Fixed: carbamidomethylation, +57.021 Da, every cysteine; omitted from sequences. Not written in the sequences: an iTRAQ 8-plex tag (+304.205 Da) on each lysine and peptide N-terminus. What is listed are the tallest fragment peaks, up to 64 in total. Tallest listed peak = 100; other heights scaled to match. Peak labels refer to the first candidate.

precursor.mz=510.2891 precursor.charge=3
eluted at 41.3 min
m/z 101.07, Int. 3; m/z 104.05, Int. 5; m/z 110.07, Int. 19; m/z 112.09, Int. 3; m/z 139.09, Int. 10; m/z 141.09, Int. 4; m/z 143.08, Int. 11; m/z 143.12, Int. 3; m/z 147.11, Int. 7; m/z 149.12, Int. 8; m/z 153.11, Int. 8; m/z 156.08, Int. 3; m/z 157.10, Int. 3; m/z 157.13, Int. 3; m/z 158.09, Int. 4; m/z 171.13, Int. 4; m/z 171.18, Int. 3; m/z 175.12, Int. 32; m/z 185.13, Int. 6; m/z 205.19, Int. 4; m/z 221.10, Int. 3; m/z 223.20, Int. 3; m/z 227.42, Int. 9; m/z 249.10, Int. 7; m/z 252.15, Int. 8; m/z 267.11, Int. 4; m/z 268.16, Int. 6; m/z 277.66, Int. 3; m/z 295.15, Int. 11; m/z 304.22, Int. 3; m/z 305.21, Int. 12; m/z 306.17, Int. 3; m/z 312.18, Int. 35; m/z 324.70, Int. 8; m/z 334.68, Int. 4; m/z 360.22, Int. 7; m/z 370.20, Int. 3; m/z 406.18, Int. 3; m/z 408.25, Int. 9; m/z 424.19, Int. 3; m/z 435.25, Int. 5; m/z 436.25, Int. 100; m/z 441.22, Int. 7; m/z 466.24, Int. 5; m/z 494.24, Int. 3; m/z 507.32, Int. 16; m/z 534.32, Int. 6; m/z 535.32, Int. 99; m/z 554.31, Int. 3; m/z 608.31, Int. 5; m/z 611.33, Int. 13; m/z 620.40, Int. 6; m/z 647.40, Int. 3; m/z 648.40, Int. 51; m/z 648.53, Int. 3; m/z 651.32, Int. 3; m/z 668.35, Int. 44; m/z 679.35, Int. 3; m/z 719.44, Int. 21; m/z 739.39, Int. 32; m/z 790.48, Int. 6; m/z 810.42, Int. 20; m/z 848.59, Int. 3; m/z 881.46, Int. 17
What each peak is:
175.12 → y1
312.18 → y2
441.22 → y3
554.31 → y4
277.66 → y4++
611.33 → y5
306.17 → y5++
668.35 → y6
334.68 → y6++
739.39 → y7
370.20 → y7++
810.42 → y8
881.46 → y9
436.25 → b1
535.32 → b2
648.40 → b3
719.44 → b4
790.48 → b5
158.09 → y1-NH3
295.15 → y2-NH3
424.19 → y3-NH3
651.32 → y6-NH3
408.25 → a1
507.32 → a2
620.40 → a3
143.08 → int(AA)
157.13 → int(LA-CO)
185.13 → int(LA)
249.10 → int(EH-H2O)
267.11 → int(EH)
104.05 → immonium M
110.07 → immonium H
112.09 → immonium R-NH3
Call: MVLAAAGGLEHR
Estimated probability: 0.99
Modified residues: only the fixed ones
Chemical formula: C59[13C]7H113N20[15N]O18S
Calculated mass: 1527.8498 Da
Precursor mass error: -2.9 ppm
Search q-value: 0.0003

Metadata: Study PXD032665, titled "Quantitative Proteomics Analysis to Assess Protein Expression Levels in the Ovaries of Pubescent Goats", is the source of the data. Sample origin: Capra hircus. Sample details: strain: Anhui white goat; material: ovary; itraq mix: prepubertal and pubertal ovaries. The protease here was trypsin. The instrument in this experiment was Q Exactive HF.